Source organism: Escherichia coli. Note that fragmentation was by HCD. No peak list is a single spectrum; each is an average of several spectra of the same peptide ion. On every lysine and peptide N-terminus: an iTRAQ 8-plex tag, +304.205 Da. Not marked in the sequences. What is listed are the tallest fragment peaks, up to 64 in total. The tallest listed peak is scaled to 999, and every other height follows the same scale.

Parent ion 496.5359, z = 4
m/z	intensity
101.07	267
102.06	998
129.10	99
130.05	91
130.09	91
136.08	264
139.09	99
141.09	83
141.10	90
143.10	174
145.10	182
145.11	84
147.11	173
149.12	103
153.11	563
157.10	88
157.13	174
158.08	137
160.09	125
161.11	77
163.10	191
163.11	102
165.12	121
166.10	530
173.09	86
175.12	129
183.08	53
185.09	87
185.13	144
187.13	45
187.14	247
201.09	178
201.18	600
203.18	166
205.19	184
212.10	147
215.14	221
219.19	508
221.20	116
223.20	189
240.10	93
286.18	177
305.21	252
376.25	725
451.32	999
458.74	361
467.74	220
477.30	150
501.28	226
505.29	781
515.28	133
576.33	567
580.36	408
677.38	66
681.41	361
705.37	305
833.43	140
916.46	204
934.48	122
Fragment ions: 451.32 is y1 | 580.36 is y2 | 681.41 is y3 | 376.25 is b1 | 505.29 is b2 | 576.33 is b3 | 705.37 is b4 | 833.43 is b5 | 934.48 is b6 | 916.46 is b6-H2O | 477.30 is a2 | 677.38 is a4 | 286.18 is internal TLA | 101.07 is immonium Q | 102.06 is immonium E | 305.21 is cleaved tag
What it could be:
  AEAEQTLAALTEK	0.99
Chemical formula: C72[13C]14H147N21[15N]2O29
Organism: Escherichia coli
Stretches of unproven order: L7-L10